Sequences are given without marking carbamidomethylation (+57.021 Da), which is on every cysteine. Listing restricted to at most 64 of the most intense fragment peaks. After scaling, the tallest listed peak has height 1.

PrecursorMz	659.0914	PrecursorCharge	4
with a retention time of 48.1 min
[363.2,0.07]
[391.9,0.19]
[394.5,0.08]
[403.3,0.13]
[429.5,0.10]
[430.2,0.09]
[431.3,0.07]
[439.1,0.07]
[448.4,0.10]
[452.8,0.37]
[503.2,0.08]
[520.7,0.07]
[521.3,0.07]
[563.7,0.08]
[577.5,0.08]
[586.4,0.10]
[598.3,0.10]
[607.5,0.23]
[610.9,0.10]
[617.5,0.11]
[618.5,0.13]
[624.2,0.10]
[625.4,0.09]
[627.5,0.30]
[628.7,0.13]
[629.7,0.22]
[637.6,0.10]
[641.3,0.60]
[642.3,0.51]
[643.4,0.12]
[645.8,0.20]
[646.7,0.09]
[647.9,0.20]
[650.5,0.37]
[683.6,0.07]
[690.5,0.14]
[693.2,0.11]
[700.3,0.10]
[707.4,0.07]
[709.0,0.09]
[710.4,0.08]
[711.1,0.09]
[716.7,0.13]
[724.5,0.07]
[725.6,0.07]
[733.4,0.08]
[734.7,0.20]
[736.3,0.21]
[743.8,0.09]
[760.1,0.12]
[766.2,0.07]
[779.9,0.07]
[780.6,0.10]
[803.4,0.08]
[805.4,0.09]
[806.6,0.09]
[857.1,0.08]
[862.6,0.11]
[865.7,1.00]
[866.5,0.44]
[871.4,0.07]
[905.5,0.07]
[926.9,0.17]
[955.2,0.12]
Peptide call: HNPGGPSSAVPLVLSYFQGPEAGPVR (fairly high, 90%)
Mods: none; Error: -1.2 ppm; Intensity explained: 26%; Cleavages seen: 7 of 25; Source protein: Retinol-binding protein 3 (Rbp3, G3V8Q4); Taxon: Rattus norvegicus; Measured neutral mass: 2632.336 Da
Fragment matches:
* 363.2 = y7^2
* 391.9 = y8^2
* 610.9 = y11^2
* 711.1 = y13^2
* 865.7 = y16^2
* 805.4 = b9
* 403.3 = b9^2
* 452.8 = b10^2
* 607.5 = b13^2
* 862.6 = b17^2
* 955.2 = b19^2

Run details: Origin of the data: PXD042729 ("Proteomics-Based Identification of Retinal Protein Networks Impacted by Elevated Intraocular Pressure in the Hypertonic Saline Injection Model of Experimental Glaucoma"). In terms of species, the sample is from Rattus norvegicus. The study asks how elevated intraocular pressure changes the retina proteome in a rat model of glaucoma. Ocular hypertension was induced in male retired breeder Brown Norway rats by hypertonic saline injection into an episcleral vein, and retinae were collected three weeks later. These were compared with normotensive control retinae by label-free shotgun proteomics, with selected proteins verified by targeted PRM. Conditions of this sample: strain: Brown Norway; material: retina; health: ocular hypertension; treatment: hypertonic saline episcleral vein injection; time: 3 weeks after ocular hypertension. Digested with trypsin. What were the spectra measured on? LTQ Orbitrap Velos. Fragment tolerance: 0.5 m/z.